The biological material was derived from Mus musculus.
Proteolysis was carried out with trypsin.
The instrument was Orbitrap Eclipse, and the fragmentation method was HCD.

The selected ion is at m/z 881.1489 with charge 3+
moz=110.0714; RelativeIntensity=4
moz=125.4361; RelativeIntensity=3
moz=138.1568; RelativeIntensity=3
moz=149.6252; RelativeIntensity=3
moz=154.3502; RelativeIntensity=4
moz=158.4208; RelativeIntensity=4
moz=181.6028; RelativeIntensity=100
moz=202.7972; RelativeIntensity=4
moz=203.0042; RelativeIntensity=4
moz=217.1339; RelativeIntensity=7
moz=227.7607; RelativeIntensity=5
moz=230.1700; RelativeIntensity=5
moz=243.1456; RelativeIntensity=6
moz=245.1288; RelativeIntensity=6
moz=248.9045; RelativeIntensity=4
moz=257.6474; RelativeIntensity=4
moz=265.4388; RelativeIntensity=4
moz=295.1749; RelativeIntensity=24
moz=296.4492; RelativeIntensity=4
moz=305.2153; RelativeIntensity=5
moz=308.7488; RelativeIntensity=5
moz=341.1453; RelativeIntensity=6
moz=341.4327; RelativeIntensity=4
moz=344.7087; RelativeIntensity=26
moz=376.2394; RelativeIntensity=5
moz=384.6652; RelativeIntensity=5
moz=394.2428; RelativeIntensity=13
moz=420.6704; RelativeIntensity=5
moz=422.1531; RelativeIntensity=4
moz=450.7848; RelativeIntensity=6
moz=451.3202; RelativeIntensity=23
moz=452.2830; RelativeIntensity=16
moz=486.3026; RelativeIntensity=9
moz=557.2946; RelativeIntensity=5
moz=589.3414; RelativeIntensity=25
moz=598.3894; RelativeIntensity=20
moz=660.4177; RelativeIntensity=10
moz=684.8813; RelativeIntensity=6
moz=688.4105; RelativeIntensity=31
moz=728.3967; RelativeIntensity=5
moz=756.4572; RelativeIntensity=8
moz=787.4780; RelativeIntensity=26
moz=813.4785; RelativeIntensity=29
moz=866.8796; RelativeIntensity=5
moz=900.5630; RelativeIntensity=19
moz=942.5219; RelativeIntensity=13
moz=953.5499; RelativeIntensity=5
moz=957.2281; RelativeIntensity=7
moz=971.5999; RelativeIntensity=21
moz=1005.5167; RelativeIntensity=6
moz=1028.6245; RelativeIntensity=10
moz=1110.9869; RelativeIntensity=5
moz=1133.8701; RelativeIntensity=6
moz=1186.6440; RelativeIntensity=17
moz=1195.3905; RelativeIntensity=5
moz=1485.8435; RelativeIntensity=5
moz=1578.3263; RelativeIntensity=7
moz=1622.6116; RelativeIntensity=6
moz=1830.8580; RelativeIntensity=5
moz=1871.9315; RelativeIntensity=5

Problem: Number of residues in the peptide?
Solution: 19 residues long.

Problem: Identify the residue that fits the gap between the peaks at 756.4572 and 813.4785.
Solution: The residue matching the gap of 57.0213 is glycine (G), residue mass 57.0215.

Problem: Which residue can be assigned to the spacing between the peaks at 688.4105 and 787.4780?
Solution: Observed 99.0675, residue mass 99.0684, matched to valine (V).

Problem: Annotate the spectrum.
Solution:
451.32 → y1 +K[TMTpro]
598.39 → y2 +F
756.46 → y4 +GT
813.48 → y5 +G
942.52 → y6 +E
1186.64 → y8 +PF
452.28 → b1 +[TMTpro]-F
589.34 → b2 +H
295.17 → b2^2
688.41 → b3 +V
344.71 → b3^2
787.48 → b4 +V
394.24 → b4^2
900.56 → b5 +I
450.78 → b5^2
971.60 → b6 +A
486.30 → b6^2
1028.62 → b7 +G
684.88 → b10^2 +PQD
728.40 → b11^2 +S
660.42 → a3
217.13 → int PF-28
245.13 → int PF
341.15 → int PQD
110.07 → imm(H)
305.22 → cleaved tag

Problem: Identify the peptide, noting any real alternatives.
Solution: {"[TMTpro]-FHVVIAGPQDSPFEGGTFK[TMTpro]": "99%"}

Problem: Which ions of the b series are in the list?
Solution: b1, b2, b3, b4, b5, b6, b7, b10 and b11.

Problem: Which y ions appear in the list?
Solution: y1, y2, y4, y5, y6 and y8.